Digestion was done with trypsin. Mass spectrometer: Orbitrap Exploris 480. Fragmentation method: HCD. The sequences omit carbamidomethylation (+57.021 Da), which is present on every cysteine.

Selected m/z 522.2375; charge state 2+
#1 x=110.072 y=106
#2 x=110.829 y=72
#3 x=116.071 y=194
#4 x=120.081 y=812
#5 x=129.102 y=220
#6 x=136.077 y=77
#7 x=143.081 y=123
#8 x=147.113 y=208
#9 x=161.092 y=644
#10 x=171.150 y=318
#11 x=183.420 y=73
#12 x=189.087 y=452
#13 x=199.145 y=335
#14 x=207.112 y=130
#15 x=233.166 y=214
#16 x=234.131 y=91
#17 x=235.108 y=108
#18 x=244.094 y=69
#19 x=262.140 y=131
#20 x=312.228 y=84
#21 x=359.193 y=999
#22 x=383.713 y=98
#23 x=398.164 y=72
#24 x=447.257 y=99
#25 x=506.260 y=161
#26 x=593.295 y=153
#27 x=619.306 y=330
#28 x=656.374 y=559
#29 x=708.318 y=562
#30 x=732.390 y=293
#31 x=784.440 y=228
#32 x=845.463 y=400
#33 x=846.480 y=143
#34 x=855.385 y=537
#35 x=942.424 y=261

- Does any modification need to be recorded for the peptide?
  No, nothing to report.

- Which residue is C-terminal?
  Lysine, written K.

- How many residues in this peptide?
  Its length is 9 residues.

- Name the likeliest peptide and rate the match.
  TSFDSFPDK 99%

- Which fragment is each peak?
    120.081 immonium F
  129.102 y1-H2O+
  147.113 y1+
  161.092 a2+
  189.087 b2+
  207.112 internal SF-CO
  235.108 internal SF
  262.140 y2+
  359.193 y3+
  506.260 y4+
  593.295 y5+
  708.318 y6+
  855.385 y7+
  942.424 y8+
Looks chimeric with: VVLIGDSGVGK, 2+, precursor 522.31. Ions: b2+ 199.145, b3+ 312.228, y5+ 447.257, y7+ 619.306, y8+ 732.390